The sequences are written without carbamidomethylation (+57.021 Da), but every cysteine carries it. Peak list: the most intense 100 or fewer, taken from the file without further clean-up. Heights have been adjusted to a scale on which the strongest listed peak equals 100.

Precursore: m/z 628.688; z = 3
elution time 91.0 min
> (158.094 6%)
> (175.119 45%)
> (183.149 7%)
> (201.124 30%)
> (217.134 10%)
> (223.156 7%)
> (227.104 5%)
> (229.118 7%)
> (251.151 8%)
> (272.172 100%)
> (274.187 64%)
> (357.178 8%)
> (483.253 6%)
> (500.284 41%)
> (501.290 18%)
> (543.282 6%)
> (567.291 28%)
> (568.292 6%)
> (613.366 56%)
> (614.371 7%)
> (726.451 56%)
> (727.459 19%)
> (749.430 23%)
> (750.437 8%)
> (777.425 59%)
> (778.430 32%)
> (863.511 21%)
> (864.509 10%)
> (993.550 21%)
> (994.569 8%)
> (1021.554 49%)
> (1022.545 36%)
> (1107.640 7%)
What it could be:
1. [-17.0265]-QLDRAPIPFHLLPEVR (99%)
Intensity explained: 79%
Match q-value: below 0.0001
Order not fixed by the main ion series: Q1-A5, P6-I7, P8-F9, P13-E14
Annotation: 158.094: y1-NH3 | 175.119: y1 | 201.124: int. LD-CO | 223.156: int. HL-CO | 227.104: int. PE | 229.118: int. LD | 251.151: int. HL | 274.187: y2 | 483.253: y4-NH3 | 500.284: y4 | 501.290: y4 isotope | 567.291: b5 | 568.292: b5 isotope | 613.366: y5 | 614.371: y5 isotope | 726.451: y6 | 727.459: y6 isotope | 749.430: a7 | 750.437: a7 isotope | 777.425: b7 | 778.430: b7 isotope | 863.511: y7 | 864.509: y7 isotope | 993.550: y8-NH3 | 1021.554: b9 | 1107.640: y9

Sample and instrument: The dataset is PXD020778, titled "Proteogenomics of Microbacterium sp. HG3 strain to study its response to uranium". The sample was prepared from Microbacterium sp. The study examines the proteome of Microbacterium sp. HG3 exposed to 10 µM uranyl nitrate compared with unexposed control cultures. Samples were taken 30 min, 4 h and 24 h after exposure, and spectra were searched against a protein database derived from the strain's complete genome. Recorded for this sample: strain: HG3. The proteins had been digested by trypsin. Analysis was carried out on Q Exactive HF.